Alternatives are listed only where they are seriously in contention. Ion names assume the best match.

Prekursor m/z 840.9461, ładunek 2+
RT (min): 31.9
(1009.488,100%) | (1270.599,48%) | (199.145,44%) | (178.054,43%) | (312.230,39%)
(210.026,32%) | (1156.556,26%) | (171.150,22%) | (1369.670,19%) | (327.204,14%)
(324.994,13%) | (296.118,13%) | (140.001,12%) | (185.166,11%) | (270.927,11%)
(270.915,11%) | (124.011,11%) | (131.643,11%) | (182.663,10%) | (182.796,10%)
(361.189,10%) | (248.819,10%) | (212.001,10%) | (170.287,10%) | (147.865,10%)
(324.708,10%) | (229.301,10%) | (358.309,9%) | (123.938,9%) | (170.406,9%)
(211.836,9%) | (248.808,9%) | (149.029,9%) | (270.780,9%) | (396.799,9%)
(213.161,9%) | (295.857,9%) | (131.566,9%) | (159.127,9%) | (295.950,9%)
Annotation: y9 = 1009.488 | y10 +F = 1156.556 | y11 +N = 1270.599 | y12 +V = 1369.670 | b2 +VV = 199.145 | b3 +L = 312.230 | a2 = 171.150 | VL-CO internal = 185.166 | VL internal = 213.161 | LVN internal = 327.204 | VNF internal = 361.189
Assignment: VVLVNFPFDDLSTSK
Probability: 90%
Modifications: none
Calculated monoisotopic mass: 1679.8770 Da
Precursor error: +0.4 ppm
Bond coverage: 5 of 14
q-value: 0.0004
Precursor neutral mass: 1679.878 Da
Residues the ladder does not order: P7-K15

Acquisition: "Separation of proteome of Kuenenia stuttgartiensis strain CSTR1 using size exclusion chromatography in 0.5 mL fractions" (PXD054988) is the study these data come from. The sample was sourced from Candidatus Kuenenia stuttgartensis. The proteins had been digested by trypsin. Spectra were recorded on Orbitrap Fusion using HCD fragmentation.